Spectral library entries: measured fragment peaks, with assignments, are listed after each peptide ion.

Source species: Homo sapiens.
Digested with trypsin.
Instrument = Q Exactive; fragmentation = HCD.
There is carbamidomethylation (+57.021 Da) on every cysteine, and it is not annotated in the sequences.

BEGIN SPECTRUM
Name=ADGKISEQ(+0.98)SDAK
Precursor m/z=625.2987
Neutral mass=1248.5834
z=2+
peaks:
101.11[0.01] "immonium K"
102.06[0.01] "immonium E"
110.07[0.06]
115.09[0.01]
129.10[0.85] "y1-H2O"
130.09[0.10] "y1-NH3"
141.07[0.05]
141.10[0.02]
147.11[0.23] "y1"
155.09[0.02]
159.08[0.05] "a2"
169.10[0.02]
175.12[0.03]
186.12[0.50] "internal-GK"
187.07[0.09] "b2"
197.16[0.03]
200.14[0.06] "y2-H2O"
201.12[0.02] "y2-NH3"
217.08[0.02] "internal-SE"
218.15[0.48] "y2"
244.09[0.03] "b3"
266.13[0.02]
281.20[0.04]
283.14[0.16]
293.16[0.03]
299.21[0.06] "internal-GKI"
301.15[0.06] "internal-DGK"
303.88[0.02]
311.13[0.07]
314.10[0.01] "internal-Q(+0.98)SD-H2O"
315.17[0.01] "y3-H2O"
328.11[0.01] "internal-SEQ(+0.98)-H2O"
332.11[0.01] "internal-Q(+0.98)SD"
333.18[0.06] "y3"
336.17[0.07]
336.71[0.02]
346.12[0.03] "internal-SEQ(+0.98)"
354.18[0.20] "b4-H2O"
372.19[0.10] "b4"
386.24[0.02] "internal-GKIS"
396.22[0.01]
400.27[0.02]
402.20[0.01] "y4-H2O"
414.23[0.03] "internal-DGKI"
415.26[0.01]
420.21[0.13] "y4"
449.25[0.01]
457.28[0.05] "a5"
459.21[0.02] "internal-ISEQ(+0.98)"
467.26[0.12] "b5-H2O"
485.27[0.28] "b5"
503.75[0.06] "y9 2+"
512.16[0.01]
515.28[0.01]
523.26[0.03] "y10-H2O 2+"
530.17[0.02]
531.24[0.02] "y5-H2O"
532.27[0.30] "y10 2+"
548.18[0.04]
549.25[0.12] "y5"
554.29[0.01] "b6-H2O"
561.28[0.01]
572.31[0.05] "b6"
585.78[0.03]
589.78[0.11] "y11 2+"
593.28[0.03]
601.21[0.02]
602.33[0.02]
616.29[0.10] "precursor-H2O 2+"
619.22[0.04]
643.25[0.02]
644.32[0.01]
660.28[0.03] "y6-H2O"
661.26[0.03] "y6-NH3"
678.29[0.13] "y6"
683.33[0.01] "b7-H2O"
701.34[0.03] "b7"
714.29[0.01]
732.30[0.02]
747.31[0.05] "y7-H2O"
765.32[1.00] "y7"
789.36[0.02]
828.37[0.02]
830.39[0.04] "b8"
842.39[0.01]
846.38[0.08]
860.40[0.05] "y8-H2O"
878.41[0.83] "y8"
888.39[0.01]
899.41[0.01] "b9-H2O"
917.42[0.03] "b9"
961.41[0.02]
1006.51[0.02] "y9"
1014.44[0.04] "b10-H2O"
1032.44[0.14] "b10"
1045.51[0.01] "y10-H2O"
1063.52[0.08] "y10"
1103.48[0.03] "b11"
1121.49[0.01]
1178.55[0.01] "y11"
END SPECTRUM
Reliability: 99%